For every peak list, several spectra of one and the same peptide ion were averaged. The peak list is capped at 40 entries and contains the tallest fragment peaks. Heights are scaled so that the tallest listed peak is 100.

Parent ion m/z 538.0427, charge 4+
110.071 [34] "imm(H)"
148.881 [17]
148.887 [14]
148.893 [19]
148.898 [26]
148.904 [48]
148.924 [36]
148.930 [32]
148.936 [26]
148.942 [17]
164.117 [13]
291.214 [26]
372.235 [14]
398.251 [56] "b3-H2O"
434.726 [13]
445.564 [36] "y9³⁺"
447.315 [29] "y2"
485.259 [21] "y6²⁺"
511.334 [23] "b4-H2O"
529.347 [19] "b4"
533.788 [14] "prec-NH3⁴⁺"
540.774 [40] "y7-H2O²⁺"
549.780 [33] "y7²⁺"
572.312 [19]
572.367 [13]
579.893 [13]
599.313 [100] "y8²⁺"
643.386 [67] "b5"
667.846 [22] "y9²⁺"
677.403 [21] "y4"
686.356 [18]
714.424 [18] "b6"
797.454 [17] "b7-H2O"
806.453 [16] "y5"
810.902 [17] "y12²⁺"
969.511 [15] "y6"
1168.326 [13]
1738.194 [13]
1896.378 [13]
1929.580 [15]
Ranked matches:
1. [iTRAQ4plex]-GITINATHVEYETEK[iTRAQ4plex]R (0.99)
PTMs: an iTRAQ 4-plex tag on the N-terminus and an iTRAQ 4-plex tag on K15; Backbone bonds with an ion: 10 of 15; Stretches of unproven order: G1-I4, T13-E14, K15-R16

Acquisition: The sample derives from Plasmodium falciparum. The technique used to fragment the peptides was HCD.